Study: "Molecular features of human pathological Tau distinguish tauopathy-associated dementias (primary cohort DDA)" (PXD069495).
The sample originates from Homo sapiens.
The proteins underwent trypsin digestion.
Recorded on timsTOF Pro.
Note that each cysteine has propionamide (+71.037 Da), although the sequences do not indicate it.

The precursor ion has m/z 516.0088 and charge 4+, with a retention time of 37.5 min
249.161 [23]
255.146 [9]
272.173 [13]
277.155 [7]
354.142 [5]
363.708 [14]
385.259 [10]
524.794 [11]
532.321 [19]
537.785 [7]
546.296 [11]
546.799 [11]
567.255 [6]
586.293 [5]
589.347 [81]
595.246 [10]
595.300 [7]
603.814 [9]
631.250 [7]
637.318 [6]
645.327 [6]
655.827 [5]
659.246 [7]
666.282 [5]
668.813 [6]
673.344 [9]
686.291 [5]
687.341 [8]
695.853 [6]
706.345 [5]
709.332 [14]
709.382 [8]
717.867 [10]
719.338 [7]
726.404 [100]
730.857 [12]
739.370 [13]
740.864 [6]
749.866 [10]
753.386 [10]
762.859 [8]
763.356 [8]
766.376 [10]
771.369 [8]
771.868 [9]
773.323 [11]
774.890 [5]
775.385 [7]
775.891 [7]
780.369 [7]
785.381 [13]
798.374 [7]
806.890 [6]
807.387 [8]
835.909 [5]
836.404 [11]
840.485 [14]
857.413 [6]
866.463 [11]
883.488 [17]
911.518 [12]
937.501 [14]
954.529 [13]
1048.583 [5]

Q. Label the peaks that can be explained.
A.
- 272.173: y2
- 385.259: y3
- 532.321: y4
- 589.347: y5
- 726.404: y6
- 363.708: y6(2+)
- 883.488: y7
- 954.529: y8
- 546.296: y9(2+)
- 603.814: y10(2+)
- 771.369: y13(2+)
- 806.890: y14(2+)
- 857.413: y15(2+)
- 277.155: b2
- 255.146: y2-17
- 709.382: y6-17
- 866.463: y7-17
- 937.501: y8-17
- 537.785: y9-17(2+)
- 595.300: y10-17(2+)
- 668.813: y11-17(2+)
- 719.338: y12-17(2+)
- 739.370: y13-64(2+)
- 762.859: y13-17(2+)
- 774.890: y14-64(2+)
- 798.374: y14-17(2+)
- 249.161: a2
- 546.799: y9(2+) 13C
- 763.356: y13-17(2+) 13C
- 771.868: y13(2+) 13C
- 775.385: y14-64(2+) 13C
- 775.891: y14-64(2+) 13C2
- 807.387: y14(2+) 13C

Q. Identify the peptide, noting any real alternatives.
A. YLATASTM(ox)DHAR(cit)HGFLPR - strong

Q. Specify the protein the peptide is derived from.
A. Myelin basic protein (MBP, P02686), residues 148 to 165.

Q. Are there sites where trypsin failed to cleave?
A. None.